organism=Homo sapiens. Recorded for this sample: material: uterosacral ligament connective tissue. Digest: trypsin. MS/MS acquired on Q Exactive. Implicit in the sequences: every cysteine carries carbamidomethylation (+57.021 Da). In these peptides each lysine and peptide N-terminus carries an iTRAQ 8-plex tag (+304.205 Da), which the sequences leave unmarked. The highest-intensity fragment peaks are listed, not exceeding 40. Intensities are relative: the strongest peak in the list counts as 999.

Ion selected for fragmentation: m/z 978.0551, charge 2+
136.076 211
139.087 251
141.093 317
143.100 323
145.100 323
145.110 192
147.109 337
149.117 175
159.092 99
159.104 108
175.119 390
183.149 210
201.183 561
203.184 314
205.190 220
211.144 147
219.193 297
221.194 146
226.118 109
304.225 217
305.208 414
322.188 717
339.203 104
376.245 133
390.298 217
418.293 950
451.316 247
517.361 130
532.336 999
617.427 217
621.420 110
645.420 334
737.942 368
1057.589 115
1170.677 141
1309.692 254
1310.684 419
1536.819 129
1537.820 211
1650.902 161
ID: INLPIQTYSALNFR isolated at M+1
Estimated confidence: 0.35
Could also be: none
Precursor neutral mass: 1954.096 Da (M+1 peak)
Peak assignments: 175.12: y1 | 322.19: y2 | 1309.69: y11 | 1536.82: y13 | 418.29: b1 | 532.34: b2 | 645.42: b3 | 390.30: a1 | 617.43: a3 | 339.20: int PIQ | 136.08: imm. Y | 1537.82: y13 iso1